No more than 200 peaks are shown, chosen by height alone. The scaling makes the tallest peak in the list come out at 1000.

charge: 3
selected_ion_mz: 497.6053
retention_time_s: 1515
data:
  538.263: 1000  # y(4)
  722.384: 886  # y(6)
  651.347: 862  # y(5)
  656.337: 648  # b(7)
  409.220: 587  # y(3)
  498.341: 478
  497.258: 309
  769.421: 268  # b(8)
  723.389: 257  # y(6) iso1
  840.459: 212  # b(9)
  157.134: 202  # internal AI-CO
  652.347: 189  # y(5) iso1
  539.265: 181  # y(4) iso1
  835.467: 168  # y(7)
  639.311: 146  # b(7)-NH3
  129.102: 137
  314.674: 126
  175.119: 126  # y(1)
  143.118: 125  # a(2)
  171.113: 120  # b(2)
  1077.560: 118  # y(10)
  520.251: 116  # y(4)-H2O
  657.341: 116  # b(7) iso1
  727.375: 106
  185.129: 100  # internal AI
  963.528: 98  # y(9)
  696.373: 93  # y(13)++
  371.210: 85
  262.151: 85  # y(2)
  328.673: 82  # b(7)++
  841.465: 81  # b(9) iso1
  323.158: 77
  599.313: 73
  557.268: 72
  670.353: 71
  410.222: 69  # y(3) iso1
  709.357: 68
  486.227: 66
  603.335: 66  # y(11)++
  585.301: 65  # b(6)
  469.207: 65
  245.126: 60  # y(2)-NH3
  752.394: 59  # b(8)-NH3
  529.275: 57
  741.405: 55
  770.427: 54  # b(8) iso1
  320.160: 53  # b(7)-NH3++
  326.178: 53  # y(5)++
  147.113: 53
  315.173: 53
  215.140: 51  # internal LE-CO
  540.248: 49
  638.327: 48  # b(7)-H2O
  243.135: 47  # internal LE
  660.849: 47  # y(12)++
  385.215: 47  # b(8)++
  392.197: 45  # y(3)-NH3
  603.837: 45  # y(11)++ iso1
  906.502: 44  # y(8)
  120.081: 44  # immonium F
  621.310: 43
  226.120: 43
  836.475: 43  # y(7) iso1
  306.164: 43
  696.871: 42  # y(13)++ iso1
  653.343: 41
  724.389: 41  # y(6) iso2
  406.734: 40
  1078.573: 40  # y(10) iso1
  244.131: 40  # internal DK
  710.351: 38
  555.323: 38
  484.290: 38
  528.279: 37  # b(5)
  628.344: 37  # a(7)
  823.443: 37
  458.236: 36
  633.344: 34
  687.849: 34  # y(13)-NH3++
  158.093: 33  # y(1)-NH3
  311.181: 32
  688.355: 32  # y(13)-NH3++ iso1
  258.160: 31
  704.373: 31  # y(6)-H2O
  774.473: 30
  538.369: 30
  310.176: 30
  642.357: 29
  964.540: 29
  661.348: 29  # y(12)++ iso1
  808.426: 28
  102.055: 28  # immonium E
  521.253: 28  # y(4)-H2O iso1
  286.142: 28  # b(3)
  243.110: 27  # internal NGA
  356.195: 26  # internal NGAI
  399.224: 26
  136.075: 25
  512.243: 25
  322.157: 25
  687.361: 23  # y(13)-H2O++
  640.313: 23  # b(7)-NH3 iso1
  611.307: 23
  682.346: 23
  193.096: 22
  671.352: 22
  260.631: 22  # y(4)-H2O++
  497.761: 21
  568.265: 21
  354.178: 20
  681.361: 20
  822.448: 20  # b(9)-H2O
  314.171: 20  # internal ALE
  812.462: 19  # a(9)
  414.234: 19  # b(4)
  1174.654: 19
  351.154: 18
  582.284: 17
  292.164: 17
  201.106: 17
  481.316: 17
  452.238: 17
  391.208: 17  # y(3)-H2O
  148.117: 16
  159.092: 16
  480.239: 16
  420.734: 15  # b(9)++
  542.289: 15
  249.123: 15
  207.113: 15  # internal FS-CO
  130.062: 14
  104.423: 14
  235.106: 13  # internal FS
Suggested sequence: VADKNGAIALEFSR, very high, 99%
Formula: C65H107N19O21
Error: +3.5 ppm
Share of listed intensity explained: 73%
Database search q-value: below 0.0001
Source protein: PKD/Chitinase domain-containing protein (Celly_2489, F0RI25)
Observed mass: 1489.794 Da

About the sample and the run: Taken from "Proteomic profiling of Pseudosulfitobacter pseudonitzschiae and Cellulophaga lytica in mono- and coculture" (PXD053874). Organisms in this study: Cellulophaga lytica and Pseudosulfitobacter pseudonitzschiae. Cleavage enzyme: trypsin. Instrument and fragmentation method: Orbitrap Exploris 480, HCD.